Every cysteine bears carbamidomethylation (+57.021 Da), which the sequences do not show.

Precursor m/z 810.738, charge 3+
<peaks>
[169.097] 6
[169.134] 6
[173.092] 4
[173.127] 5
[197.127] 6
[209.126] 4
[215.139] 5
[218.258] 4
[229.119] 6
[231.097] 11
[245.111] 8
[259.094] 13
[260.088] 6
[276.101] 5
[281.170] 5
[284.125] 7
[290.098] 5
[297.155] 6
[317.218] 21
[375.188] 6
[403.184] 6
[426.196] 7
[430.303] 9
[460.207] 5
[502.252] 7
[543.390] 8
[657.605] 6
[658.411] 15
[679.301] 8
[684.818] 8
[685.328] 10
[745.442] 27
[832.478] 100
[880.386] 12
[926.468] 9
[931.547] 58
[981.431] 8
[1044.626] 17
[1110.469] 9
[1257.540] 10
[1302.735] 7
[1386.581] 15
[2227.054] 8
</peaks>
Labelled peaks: 173.09 is AT internal | 229.12 is DI internal | 231.10 is TE internal | 259.09 is EE internal | 290.10 is SSD internal | 297.16 is b4-H2O | 317.22 is y3 | 403.18 is SSDI internal | 426.20 is b5-H2O | 430.30 is y4 | 543.39 is y5 | 658.41 is y6 | 745.44 is y7 | 832.48 is y8 | 880.39 is b9-H2O | 931.55 is y9 | 981.43 is b10-H2O | 1044.63 is y10 | 1110.47 is b11-H2O | 1257.54 is b12 | 1302.74 is y12 | 1386.58 is b13
Proposed peptide: AAATESFGYTEEELVSSDIIGIK, probable, 90%
PTMs: none
Formula: C107H168N24O40
Cleavages seen: 10 of 22
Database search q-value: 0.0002
Source protein: Glyceraldehyde-3-phosphate dehydrogenase (gap, B0MGD3)
Neutral mass: 2429.192 Da

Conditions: Organisms in this study: Anaerostipes caccae and Pseudoramibacter alactolyticus. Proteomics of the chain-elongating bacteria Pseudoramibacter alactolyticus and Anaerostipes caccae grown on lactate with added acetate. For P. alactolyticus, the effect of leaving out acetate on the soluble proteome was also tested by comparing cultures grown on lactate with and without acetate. The sample: material: cells; time: mid-exponential phase. The protease here was trypsin. Instrument and fragmentation method: Q Exactive, HCD.